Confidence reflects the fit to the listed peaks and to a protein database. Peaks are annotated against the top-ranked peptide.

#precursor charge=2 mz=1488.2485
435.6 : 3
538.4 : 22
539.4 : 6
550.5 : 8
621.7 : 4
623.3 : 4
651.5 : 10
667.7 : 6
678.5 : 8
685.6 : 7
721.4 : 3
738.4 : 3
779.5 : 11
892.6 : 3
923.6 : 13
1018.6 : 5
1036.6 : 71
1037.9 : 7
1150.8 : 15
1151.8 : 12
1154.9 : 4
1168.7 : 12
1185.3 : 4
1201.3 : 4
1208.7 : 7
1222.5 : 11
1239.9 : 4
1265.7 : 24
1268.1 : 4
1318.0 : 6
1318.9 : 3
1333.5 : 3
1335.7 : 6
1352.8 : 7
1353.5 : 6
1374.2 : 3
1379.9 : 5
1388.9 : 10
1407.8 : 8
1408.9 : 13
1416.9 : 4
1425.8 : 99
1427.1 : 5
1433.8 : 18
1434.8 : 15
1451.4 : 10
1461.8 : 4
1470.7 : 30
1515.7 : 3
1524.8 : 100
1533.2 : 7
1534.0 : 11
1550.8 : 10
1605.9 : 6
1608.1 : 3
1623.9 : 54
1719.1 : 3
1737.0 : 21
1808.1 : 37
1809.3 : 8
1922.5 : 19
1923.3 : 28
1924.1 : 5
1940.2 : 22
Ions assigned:
- 435.6: y3 +LFR
- 550.5: y4 +D
- 621.7: y5 +A
- 678.5: y6 +G
- 779.5: y7 +T
- 892.6: y8 +L
- 1036.6: y10 +GS
- 1208.7: y12 +GD
- 1265.7: y13 +G
- 1425.8: y14 +C[Carbamidomethyl]
- 1524.8: y15 +V
- 1623.9: y16 +V
- 1737.0: y17 +L
- 1808.1: y18 +A
- 1923.3: y19 +D
- 1154.9: y23++
- 1353.5: y27++
- 1388.9: y28++ +A
- 1168.7: b12
- 1239.9: b13 +A
- 1352.8: b14 +L
- 1550.8: b16 +VV
- 1940.2: b20
- 1407.8: y14-H2O
- 1408.9: y14-NH3
- 1605.9: y16-H2O
- 1719.1: y17-H2O
- 1379.9: y28-H2O++
- 538.4: b6-NH3
- 651.5: b7-NH3
- 738.4: b8-NH3
- 923.6: b10-NH3
- 1150.8: b12-H2O
- 1222.5: b13-NH3
- 1335.7: b14-NH3
- 1433.8: b15-H2O
- 1534.0: b16-NH3
- 539.4: b6-NH3 iso1
- 1434.8: b15-H2O iso1
- 1809.3: y18 iso1
- 1924.1: y19 iso1
Candidate peptides:
1. QAAGNLISQGIDALVVC[Carbamidomethyl]GGDGSLTGADLFR | firm
Modified residues: carbamidomethylation on C17
Molecular formula: C126H207N37O44S
Calculated mass: 2974.4818 Da
Matched intensity: 82%
Backbone bonds with an ion: 18 of 29
Source protein: ATP-dependent 6-phosphofructokinase subunit alpha (PFK1, P16861)
Position in protein: 290-319
Observed mass: 2974.482 Da

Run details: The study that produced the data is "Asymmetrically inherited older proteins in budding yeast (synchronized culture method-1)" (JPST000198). The biological source of the sample is Saccharomyces cerevisiae. Sample details: material: daughter cells; treatment: alpha-factor synchronization; time: one cell cycle after G1 release; fraction: fraction 2. The peptides come from proteins digested with trypsin. Data acquired on LTQ Orbitrap. MS2 resolution: low (0.5 m/z tolerance).